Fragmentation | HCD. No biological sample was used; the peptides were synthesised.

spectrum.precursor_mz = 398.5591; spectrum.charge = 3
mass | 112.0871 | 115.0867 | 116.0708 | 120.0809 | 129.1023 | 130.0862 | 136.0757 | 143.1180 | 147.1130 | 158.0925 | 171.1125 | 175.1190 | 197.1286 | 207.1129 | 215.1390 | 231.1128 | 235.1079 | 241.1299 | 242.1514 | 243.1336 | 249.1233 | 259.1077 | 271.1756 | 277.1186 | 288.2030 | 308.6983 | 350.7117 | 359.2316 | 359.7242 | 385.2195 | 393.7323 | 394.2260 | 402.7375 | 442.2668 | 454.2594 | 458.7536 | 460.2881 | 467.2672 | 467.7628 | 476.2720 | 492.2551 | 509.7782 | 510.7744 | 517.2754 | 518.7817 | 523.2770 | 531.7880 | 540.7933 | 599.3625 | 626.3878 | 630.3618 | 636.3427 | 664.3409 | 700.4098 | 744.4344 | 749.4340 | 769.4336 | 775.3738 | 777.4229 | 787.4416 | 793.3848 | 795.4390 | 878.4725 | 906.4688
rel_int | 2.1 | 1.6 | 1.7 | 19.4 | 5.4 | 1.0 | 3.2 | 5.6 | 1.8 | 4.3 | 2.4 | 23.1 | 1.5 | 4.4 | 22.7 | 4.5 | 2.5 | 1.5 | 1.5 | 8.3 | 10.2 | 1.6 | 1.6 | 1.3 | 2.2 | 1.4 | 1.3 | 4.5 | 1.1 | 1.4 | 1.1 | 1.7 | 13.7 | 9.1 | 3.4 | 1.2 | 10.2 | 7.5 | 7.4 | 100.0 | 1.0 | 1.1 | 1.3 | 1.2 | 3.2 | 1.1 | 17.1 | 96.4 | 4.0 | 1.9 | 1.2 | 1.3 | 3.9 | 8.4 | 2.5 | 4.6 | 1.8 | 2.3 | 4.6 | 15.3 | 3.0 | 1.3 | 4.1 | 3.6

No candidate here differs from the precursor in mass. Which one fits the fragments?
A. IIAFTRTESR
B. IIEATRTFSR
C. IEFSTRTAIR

C, peptide IEFSTRTAIR. Matched b and y ions: 2 for A, 2 for B and 9 for C.

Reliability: 99%
Ions assigned: y8 2+ 476.2720 | y9 2+ 540.7933 | y1 175.1190 | a2 215.1390 | immonium F 120.0809 | y9-H2O 2+ 531.7880 | y7-NH3 787.4416 | y7 2+ 402.7375 | int EF-CO 249.1233 | y4 460.2881 | y6-NH3 700.4098 | b2 243.1336 | y8-H2O 2+ 467.2672 | y8-NH3 2+ 467.7628 | int FS-CO 207.1129 | y1-NH3 158.0925 | a8 878.4725 | y5-NH3 599.3625 | b8 906.4688 | int FS 235.1079 | y2 288.2030 | immonium R-NH3 112.0871 | y7-NH3 2+ 394.2260 | int EF-H2O 259.1077 | y2-NH3 271.1756 | y5 2+ 308.6983 | y6-NH3 2+ 350.7117 | int EF 277.1186 | y7-H2O 2+ 393.7323 | int FSTR 492.2551